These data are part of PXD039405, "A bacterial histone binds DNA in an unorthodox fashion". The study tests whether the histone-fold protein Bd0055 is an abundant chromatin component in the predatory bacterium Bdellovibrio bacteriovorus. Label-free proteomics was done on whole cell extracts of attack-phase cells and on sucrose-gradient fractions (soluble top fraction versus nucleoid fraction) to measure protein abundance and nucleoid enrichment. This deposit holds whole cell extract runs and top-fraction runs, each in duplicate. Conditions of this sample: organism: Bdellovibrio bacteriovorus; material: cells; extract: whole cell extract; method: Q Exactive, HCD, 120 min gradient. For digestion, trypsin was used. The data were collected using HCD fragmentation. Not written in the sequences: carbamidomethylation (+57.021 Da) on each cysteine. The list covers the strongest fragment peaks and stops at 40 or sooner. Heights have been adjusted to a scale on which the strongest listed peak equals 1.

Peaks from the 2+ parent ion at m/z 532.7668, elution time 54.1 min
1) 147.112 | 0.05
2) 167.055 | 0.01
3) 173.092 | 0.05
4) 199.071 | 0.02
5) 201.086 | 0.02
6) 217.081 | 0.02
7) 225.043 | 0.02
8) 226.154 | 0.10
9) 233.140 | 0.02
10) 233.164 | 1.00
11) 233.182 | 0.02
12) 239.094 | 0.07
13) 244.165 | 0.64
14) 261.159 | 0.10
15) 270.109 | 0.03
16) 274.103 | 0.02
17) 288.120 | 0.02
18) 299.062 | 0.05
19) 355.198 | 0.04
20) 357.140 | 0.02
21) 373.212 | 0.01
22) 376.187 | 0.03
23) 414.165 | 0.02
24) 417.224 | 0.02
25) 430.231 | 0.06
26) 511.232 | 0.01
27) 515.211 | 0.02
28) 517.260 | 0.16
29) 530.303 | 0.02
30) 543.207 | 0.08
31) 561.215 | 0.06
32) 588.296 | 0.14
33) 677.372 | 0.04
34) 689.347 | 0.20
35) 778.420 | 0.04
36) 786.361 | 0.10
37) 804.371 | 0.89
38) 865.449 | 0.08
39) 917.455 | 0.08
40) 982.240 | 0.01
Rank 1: FIDTASGEPK - 99%
Modified residues: none
Elemental formula: C47H73N11O17
Monoisotopic mass: 1063.5186 Da
Error: +0.4 ppm
Explained intensity: 86%
Bond coverage: 9 of 9
Stretches of unproven order: none
Fragment assignments: 147.112 y(1)+, 244.165 y(2)+, 373.212 y(3)+, 430.231 y(4)+, 517.260 y(5)+, 588.296 y(6)+, 689.347 y(7)+, 804.371 y(8)+, 917.455 y(9)+, 261.159 b(2)+, 376.187 b(3)+, 226.154 y(2)-H2O+, 355.198 y(3)-H2O+, 786.361 y(8)-H2O+, 233.164 a(2)+, 173.092 TA internal, 199.071 DT-H2O internal, 217.081 DT internal, 270.109 DTA-H2O internal, 274.103 SGE internal, 288.120 DTA internal